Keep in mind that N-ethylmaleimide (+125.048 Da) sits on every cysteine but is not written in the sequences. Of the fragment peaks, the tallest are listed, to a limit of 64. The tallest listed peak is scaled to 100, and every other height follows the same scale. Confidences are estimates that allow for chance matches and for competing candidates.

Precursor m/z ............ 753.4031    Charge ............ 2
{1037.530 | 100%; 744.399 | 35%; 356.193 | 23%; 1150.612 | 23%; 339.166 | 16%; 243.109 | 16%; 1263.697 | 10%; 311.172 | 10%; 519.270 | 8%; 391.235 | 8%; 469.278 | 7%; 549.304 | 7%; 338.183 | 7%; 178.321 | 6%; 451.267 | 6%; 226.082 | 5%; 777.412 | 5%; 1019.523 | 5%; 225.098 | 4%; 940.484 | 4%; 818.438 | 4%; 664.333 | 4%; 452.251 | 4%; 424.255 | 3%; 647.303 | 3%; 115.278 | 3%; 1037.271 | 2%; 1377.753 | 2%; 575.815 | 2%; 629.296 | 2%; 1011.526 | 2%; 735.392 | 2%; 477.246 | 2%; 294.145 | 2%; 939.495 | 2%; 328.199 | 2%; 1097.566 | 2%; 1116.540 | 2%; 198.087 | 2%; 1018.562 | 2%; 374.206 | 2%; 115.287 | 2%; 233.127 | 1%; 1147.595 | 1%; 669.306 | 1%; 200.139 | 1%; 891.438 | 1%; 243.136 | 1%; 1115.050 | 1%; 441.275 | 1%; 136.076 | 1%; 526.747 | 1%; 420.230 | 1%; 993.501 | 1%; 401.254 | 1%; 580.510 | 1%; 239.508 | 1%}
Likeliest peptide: QNILPYLDGTPFK, medium, 65%; alternatively QNILPYIDGTPFK, very low, 35%
These differ only by I and L, which have the same mass.
Fragment matches under the best match:
imm Y: 136.076
b(2)-H2O: 225.098
b(2)-NH3: 226.082
b(2): 243.109
a(3): 328.199
b(3)-H2O: 338.183
b(3)-NH3: 339.166
b(3): 356.193
y(3)-NH3: 374.206
y(3): 391.235
b(4)-H2O: 451.267
b(4)-NH3: 452.251
b(4): 469.278
y(9)++: 519.270
y(5): 549.304
y(10)++: 575.815
y(6)-NH3: 647.303
y(6): 664.333
p-H2O++: 744.399
y(7): 777.412
b(8)-H2O: 939.495
y(8): 940.484
y(9)-H2O: 1019.523
y(9): 1037.530
b(10)-H2O: 1097.566
y(10): 1150.612
y(11): 1263.697
y(12): 1377.753

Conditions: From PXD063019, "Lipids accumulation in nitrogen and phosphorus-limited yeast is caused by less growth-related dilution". Species listed for the study: Yarrowia lipolytica and Rhodotorula toruloides. Sample conditions: strain: IFO0880; material: cells; method: label-free data-dependent acquisition, Orbitrap Fusion Lumos. The peptides come from proteins digested with trypsin. The technique used to fragment the peptides was HCD.